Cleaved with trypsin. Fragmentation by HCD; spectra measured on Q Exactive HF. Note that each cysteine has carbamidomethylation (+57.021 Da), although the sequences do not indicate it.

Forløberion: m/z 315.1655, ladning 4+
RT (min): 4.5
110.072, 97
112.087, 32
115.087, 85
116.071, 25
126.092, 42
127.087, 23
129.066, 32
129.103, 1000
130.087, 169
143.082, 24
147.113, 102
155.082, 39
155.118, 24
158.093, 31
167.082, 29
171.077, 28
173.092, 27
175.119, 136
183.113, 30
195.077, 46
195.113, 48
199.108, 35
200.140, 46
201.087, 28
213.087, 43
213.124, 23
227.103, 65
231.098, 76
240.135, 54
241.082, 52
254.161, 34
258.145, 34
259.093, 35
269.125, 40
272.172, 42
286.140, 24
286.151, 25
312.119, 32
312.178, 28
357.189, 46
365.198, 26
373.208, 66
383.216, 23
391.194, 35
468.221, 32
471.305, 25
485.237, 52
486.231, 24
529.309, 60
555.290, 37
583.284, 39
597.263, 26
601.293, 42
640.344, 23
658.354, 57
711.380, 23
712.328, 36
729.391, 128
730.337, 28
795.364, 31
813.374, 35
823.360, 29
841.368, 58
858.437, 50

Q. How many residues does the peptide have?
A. 11 residues.

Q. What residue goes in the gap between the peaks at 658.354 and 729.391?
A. The observed gap, 71.037, agrees with the residue mass of alanine (A), 71.037.

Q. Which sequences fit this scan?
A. AAKEEAERPEK, highly likely, 90%

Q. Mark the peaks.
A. 147.113 (y1), 373.208 (y3), 529.309 (y4), 658.354 (y5), 729.391 (y6), 365.198 (y6²⁺), 858.437 (y7), 143.082 (b2), 129.103 (y1-H2O), 130.087 (y1-NH3), 258.145 (y2-H2O), 640.344 (y5-H2O), 711.380 (y6-H2O), 485.237 (y8-H2O²⁺), 127.087 (b3-H2O²⁺), 115.087 (a2), 357.189 (int(AER)), 486.231 (int(EAER)), 112.087 (immonium R-NH3)